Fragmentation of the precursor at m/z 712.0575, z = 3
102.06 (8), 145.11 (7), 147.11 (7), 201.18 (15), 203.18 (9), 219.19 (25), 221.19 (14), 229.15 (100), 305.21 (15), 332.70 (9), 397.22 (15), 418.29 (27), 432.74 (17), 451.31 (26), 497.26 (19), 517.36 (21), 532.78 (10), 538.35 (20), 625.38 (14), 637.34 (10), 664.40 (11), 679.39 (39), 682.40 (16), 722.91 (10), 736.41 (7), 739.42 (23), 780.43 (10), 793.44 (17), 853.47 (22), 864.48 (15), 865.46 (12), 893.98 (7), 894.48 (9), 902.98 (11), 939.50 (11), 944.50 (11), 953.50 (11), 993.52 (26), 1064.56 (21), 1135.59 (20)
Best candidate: [iTRAQ8plex]-SGSTVEFK[iTRAQ8plex]DTGSTPI (99%)
Mods: an iTRAQ 8-plex tag on the N-terminus and an iTRAQ 8-plex tag on K8
Chemical formula: C79[13C]14H152N22[15N]2O32
Error: +4.3 ppm
Intensity explained: 36%
Backbone bonds with an ion: 7 of 14
Protein: Iron starvation induced protein (ISIP2A, B7FYL2)
Location: 523-537
Observed mass: 2133.151 Da
Stretches of unproven order: S1-T4, F7-K8, T10-S12, P14-I15
Ion assignments:
229.15	y2+
637.34	b4+
736.41	b5+
865.46	b6+
722.91	b8++
780.43	b9++
902.98	b12++
953.50	b13++
893.98	b12-H2O++
944.50	b13-H2O++
993.52	b14-NH3++
102.06	imm. E
305.21	intact tag
894.48	b12-H2O++ isotope

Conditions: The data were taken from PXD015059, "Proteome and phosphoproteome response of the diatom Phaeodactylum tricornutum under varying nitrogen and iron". Biological source: Phaeodactylum tricornutum. Recorded for this sample: material: cells. Enzyme used for proteolysis: trypsin. The mass spectrometer was LTQ Orbitrap Velos.